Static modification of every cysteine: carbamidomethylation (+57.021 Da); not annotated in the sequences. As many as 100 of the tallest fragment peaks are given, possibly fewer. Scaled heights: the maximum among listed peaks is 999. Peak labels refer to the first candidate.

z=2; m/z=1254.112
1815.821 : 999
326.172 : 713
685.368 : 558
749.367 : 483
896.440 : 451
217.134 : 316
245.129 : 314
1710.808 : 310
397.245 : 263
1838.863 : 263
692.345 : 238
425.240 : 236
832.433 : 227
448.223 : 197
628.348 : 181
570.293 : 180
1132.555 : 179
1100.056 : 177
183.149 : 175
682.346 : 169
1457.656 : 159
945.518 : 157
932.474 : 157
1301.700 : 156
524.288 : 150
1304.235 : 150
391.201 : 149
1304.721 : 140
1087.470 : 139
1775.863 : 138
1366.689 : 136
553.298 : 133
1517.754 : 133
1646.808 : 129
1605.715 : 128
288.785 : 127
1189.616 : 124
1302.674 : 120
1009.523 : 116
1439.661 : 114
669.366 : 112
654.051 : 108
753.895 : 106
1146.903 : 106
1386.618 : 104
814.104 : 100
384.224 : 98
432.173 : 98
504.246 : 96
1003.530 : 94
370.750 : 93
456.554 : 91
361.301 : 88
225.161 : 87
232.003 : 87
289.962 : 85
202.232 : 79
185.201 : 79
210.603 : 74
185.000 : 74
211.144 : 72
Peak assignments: y3 +PM(+15.99)K (391.201) | y4 +G (448.223) | y6 +PF (692.345) | y7 +G (749.367) | y8 +F (896.440) | y9 +I (1009.523) | y15 (1710.808) | y16 +Q (1838.863) | b2 +PF (245.129) | b5 +PLD (570.293) | b6 +V (669.366) | y4-CH4SO (384.224) | y6-CH4SO (628.348) | y7-CH4SO (685.368) | y8-CH4SO (832.433) | y9-CH4SO (945.518) | y15-CH4SO (1646.808) | a2 (217.134) | int(PLD) (326.172) | int(PLDV) (425.240) | int(NEIF) (504.246) | int(PLDVQ) (553.298) | int(PLDVQE) (682.346)
Candidates:
1. PFPLDVQESELNEIFGPFGPM(+15.99)K (0.90)
Molecular formula: C116H171N25O35S
Monoisotopic mass: 2506.2090 Da
Intensity explained: 51%
Bonds covered: 10 of 21
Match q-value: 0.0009
Source protein: Serine/arginine (SR)-type shuttling mRNA binding protein NPL3 (NPL3, Q01560)
Species: Saccharomyces cerevisiae
Measured neutral mass: 2506.209 Da
Order not shown by the fragments: P1-F2, P3-D5, E8-E13, P17-F18, P20-K22

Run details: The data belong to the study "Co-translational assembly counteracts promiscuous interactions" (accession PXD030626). organism=Saccharomyces cerevisiae. Sample details: material: affinity pull-down eluate. The protease used was trypsin. Instrument used: Orbitrap Fusion Lumos. The peak lists were processed by MaxQuant, which moves fragments of known charge to their 1+ m/z.